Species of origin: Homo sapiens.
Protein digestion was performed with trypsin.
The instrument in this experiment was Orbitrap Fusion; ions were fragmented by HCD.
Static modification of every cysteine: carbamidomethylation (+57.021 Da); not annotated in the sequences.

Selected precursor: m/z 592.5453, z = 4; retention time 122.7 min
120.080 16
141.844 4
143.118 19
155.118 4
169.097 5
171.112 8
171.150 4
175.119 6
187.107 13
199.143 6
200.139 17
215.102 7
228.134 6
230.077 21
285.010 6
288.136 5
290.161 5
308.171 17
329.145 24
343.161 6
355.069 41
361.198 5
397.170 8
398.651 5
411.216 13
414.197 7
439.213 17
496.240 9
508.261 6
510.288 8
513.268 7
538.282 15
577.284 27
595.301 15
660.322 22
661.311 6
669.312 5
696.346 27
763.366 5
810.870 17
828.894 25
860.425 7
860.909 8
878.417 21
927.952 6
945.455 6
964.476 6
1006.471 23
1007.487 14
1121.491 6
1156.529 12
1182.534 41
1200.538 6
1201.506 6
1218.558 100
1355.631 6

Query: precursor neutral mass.
Result 2366.152 Da; calc: (m/z − 1.00728) × 4.

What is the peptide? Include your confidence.
VDNLAVVMGLHPDYFTSFWR
Match confidence: very strong, 99%

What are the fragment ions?
  175.119 y1
  361.198 y2
  508.261 y3
  595.301 y4
  696.346 y5
  1006.471 y7
  1121.491 y8
  1218.558 y9
  1355.631 y10
  763.366 y12++
  828.894 y13++
  878.417 y14++
  927.952 y15++
  215.102 b2
  329.145 b3
  513.268 b5
  577.284 y4-H2O
  1200.538 y9-H2O
  669.312 y10-H2O++
  496.240 b5-NH3
  187.107 a2
  143.118 int. AV-CO
  171.112 int. AV
  171.150 int. VV-CO
  199.143 int. VV
  200.139 int. NL-CO
  228.134 int. NL
  230.077 int. DN
  288.136 int. VMG
  308.171 int. GLH
  343.161 int. DNL
  414.197 int. DNLA
  439.213 int. MGLH
  120.080 imm(F)

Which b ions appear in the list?
b2, b3 and b5.

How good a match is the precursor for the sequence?
m/z (calc) = 592.5452; error = +0.1 ppm.

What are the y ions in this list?
y1, y2, y3, y4, y5, y7, y8, y9, y10, y12, y13, y14 and y15.

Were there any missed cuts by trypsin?
No.